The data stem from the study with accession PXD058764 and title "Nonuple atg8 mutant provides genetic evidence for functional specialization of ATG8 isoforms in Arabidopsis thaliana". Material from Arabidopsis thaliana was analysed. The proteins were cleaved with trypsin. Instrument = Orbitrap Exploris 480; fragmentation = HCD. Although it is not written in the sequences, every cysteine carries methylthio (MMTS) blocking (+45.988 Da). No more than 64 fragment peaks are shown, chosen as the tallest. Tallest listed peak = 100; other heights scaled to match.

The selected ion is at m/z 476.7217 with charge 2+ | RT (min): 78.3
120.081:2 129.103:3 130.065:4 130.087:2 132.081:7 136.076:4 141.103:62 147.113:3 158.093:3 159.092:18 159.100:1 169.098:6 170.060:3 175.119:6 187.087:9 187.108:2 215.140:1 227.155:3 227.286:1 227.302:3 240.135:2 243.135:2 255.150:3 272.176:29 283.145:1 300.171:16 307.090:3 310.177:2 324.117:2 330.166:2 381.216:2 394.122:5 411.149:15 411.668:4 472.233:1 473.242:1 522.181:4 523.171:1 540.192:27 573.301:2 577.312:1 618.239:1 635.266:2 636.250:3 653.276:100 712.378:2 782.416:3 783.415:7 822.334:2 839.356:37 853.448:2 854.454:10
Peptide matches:
#1 IWLESCR	confident
Modified residues: only the fixed ones | Mass error: -1.9 ppm | Intensity explained: 65% | Bond coverage: 6 of 6 | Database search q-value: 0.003
Peak assignments: {"y1-NH3": 158.09, "immonium W": 159.09, "y1": 175.12, "LE-CO internal": 215.14, "LE internal": 243.14, "a2": 272.18, "b2": 300.17, "y2-NH3": 307.09, "y2": 324.12, "LES internal": 330.17, "y3-NH3": 394.12, "y3": 411.15, "y6-NH3(2+)": 411.67, "y4-H2O": 522.18, "y4-NH3": 523.17, "y4": 540.19, "y5-H2O": 635.27, "y5-NH3": 636.25, "y5": 653.28, "y6-NH3": 822.33, "y6": 839.36}